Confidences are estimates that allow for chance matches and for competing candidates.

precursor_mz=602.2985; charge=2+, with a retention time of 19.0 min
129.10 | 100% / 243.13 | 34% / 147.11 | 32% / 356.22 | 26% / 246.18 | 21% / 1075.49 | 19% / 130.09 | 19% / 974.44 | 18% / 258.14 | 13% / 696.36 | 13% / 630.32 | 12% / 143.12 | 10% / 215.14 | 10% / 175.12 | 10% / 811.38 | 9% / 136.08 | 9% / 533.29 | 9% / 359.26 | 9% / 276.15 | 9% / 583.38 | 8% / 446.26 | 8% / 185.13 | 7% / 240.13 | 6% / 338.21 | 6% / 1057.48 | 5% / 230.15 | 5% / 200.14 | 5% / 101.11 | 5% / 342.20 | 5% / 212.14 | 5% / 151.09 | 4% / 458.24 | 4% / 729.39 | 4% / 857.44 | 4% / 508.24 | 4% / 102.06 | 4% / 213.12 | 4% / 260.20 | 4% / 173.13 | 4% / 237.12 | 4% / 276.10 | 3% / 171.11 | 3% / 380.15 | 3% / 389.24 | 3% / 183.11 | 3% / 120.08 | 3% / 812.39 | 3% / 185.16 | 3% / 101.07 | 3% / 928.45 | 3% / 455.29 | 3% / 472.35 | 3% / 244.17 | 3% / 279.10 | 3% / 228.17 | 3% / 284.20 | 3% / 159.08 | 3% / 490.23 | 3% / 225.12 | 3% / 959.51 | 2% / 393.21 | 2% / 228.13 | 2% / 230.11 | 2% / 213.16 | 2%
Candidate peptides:
1. KTYDYSGLEK (0.99)
Chemical formula: C54H82N12O19 | Theoretical neutral mass: 1202.5819 Da | Explained intensity: 55% | Bond coverage: 9 of 9 | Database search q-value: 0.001 | Source protein: Tudor domain-containing protein (PCOR1329_LOCUS56321, A0ABN9VAW3) | Residues whose order the peaks leave open: none
Annotated peaks:
- y1-18, 129.10
- y1, 147.11
- y9, 1075.49
- y1-17, 130.09
- y8, 974.44
- y2-18, 258.14
- y6, 696.36
- y7, 811.38
- Y immonium, 136.08
- y5, 533.29
- y2, 276.15
- y4, 446.26
- b9, 1057.48
- b2, 230.15
- a1, 101.11
- b2-18, 212.14
- b4, 508.24
- E immonium, 102.06
- b2-17, 213.12
- int(TYD), 380.15
- y3, 389.24
- b8, 928.45
- b4-18, 490.23
- b3, 393.21

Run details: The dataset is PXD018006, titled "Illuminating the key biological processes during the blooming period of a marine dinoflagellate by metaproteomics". The sample analysed here came from Prorocentrum donghaiense. The sample was digested using trypsin. Fragmentation was carried out by HCD, with Q Exactive HF as the instrument.